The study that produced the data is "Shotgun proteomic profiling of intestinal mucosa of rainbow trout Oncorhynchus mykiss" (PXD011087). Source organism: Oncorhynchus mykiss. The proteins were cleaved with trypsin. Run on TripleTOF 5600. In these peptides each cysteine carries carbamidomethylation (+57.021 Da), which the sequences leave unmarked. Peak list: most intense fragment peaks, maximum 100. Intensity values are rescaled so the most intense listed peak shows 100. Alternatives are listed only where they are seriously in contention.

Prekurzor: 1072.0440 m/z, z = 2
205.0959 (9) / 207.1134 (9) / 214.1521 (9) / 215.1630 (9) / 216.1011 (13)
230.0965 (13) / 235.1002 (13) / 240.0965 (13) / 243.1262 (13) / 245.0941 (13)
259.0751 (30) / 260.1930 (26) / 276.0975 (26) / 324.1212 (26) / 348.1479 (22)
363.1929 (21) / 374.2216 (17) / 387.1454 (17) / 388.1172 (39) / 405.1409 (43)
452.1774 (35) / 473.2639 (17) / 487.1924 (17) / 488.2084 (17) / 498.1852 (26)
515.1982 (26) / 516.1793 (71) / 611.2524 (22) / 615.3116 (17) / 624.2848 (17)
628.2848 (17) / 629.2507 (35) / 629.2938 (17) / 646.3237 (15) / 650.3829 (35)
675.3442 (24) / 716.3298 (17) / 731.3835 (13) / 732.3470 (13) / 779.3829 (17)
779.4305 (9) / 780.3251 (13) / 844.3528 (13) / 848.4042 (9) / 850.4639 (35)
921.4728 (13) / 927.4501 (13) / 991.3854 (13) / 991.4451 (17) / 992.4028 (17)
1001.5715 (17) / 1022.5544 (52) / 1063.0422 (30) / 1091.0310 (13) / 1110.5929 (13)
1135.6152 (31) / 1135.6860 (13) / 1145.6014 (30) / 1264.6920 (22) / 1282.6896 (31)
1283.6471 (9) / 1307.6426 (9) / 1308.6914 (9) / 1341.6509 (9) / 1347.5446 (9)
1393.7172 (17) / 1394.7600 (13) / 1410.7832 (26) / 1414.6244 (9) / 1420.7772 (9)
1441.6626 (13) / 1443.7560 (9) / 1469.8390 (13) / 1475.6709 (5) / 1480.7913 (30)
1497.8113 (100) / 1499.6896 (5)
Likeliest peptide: QM[+15.9949]EQISQFLTAAESFGVIK
Estimated confidence: secure, 99%
Alternative assignments: n/a
Mods: oxidation on M2
Formula: C95H151N23O31S
Calculated monoisotopic mass: 2142.0667 Da
Matched intensity: 49%
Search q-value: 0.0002
Neutral mass: 2142.073 Da
Order not fixed by the main ion series: Q1-M2, Q4-I5, T10-A11, S14-V17, I18-K19
Assigned peaks: {"260.1930": "y2", "650.3829": "y6", "779.4305": "y7", "850.4639": "y8", "1022.5544": "y10", "1135.6152": "y11", "1282.6896": "y12", "1410.7832": "y13", "1497.8113": "y14", "276.0975": "b2", "405.1409": "b3", "1264.6920": "y12-H2O", "1393.7172": "y13-NH3", "1480.7913": "y14-NH3", "259.0751": "b2-NH3", "388.1172": "b3-NH3", "515.1982": "b4-H2O", "516.1793": "b4-NH3", "628.2848": "b5-H2O", "629.2507": "b5-NH3", "844.3528": "b7-NH3", "1475.6709": "b13-H2O", "1063.0422": "precursor-H2O^2", "205.0959": "int(FG)"}